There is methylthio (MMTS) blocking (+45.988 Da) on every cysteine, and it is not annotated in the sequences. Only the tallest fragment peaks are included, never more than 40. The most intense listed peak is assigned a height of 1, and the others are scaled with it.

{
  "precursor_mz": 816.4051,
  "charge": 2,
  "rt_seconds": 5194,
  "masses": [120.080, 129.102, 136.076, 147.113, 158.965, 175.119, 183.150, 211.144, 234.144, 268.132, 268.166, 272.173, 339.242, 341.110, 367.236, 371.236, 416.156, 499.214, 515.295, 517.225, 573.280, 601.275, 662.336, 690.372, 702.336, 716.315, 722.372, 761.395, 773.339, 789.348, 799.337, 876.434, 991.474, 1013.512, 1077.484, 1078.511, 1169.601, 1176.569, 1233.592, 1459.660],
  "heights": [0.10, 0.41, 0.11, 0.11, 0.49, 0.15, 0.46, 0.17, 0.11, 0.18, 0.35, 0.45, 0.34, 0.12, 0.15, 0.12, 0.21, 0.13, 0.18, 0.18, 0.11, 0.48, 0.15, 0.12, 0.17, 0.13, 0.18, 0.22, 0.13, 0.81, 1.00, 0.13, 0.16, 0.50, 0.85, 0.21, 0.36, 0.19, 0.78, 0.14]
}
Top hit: TSPLGVSNDVM(+15.99)GSVPR (99%)
Elemental formula: C67H114N20O25S; Calculated monoisotopic mass: 1630.7985 Da; Cleavages seen: 11 of 15; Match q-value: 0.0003; Source protein: Mannosyl phosphorylinositol ceramide synthase SUR1 (SUR1, P33300); Residues: 160-175; Species: Saccharomyces cerevisiae; Measured neutral mass: 1630.796 Da
What each peak is:
y1 175.119
b3-H2O 268.132
internal-PLG 268.166
y2 272.173
internal-PLGV 367.236
y3 371.236
y5 515.295
y6 662.336
y14-CH4SO(2+) 690.372
y14(2+) 722.372
y7 761.395
y8 876.434
y10 1077.484
y12-CH4SO 1169.601
y11 1176.569
y12 1233.592

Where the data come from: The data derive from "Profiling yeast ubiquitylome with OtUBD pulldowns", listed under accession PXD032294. The sample originates from Saccharomyces cerevisiae. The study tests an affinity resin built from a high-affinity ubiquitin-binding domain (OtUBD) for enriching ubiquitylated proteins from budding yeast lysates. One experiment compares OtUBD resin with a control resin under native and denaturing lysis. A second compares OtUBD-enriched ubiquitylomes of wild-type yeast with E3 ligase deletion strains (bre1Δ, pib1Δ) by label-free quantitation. Sample details: material: whole cell lysate, affinity pulldown eluate; medium: YPD; time: mid-exponential phase. Enzymatic digestion was performed using trypsin. These spectra were measured on Q Exactive.